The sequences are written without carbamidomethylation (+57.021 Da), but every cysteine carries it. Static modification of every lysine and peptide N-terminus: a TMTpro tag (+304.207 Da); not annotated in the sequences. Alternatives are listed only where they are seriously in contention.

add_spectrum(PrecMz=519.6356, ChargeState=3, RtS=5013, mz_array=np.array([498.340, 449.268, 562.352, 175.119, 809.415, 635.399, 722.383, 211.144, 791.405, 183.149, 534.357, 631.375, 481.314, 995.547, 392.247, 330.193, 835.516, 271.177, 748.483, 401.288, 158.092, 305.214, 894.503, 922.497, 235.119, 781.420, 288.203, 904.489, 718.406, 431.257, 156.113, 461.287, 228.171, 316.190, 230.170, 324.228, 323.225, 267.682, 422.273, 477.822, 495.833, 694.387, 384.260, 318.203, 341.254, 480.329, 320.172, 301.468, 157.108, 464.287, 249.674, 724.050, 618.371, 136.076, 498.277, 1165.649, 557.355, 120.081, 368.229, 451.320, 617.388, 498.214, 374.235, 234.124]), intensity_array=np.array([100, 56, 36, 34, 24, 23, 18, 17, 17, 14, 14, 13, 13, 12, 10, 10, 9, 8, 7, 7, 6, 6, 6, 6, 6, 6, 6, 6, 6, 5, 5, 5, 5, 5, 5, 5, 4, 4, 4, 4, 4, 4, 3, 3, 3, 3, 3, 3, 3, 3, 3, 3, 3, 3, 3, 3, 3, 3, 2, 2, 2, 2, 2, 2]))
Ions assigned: 175.12 = y1, 288.20 = y2, 401.29 = y3, 498.34 = y4, 249.67 = y4 2+, 635.40 = y5, 318.20 = y5 2+, 748.48 = y6, 835.52 = y7, 995.55 = y8, 498.28 = y8 2+, 1165.65 = y10, 392.25 = b1, 449.27 = b2, 562.35 = b3, 722.38 = b4, 809.42 = b5, 922.50 = b6, 157.11 = y1-H2O, 158.09 = y1-NH3, 271.18 = y2-NH3, 384.26 = y3-NH3, 480.33 = y4-H2O, 481.31 = y4-NH3, 618.37 = y5-NH3, 431.26 = b2-H2O, 791.41 = b5-H2O, 904.49 = b6-H2O, 534.36 = a3, 694.39 = a4, 781.42 = a5, 894.50 = a6, 183.15 = internal-PL-CO, 211.14 = internal-PL, 235.12 = internal-HP, 324.23 = internal-PLL, 461.29 = internal-LHPL, 498.21 = internal-CSLH, 305.21 = tag ion
Proposed peptides:
  SGICSLHPLLR (99%)
Modified residues: only the fixed ones
Formula: C62[13C]7H118N18[15N]2O18S
Calculated monoisotopic mass: 1555.8829 Da
Intensity explained: 83%

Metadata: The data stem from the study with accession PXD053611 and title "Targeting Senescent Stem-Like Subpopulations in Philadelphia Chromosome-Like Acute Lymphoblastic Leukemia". Taxon: Mus musculus. Conditions of this sample: run type: fraction series; material: leukemia cells from xenograft; health: CRLF2-rearranged Ph-like B-cell acute lymphoblastic leukemia; treatment: ruxolitinib in vivo; extract: TiO2 phosphopeptide enrichment; mixed channels: ruxolitinib 0, 3, 7, 28, 56 days in two xenograft models; fraction: 20. Proteolytic enzyme: trypsin. Mass spectrometer: Q Exactive HF. Fragmentation method: HCD.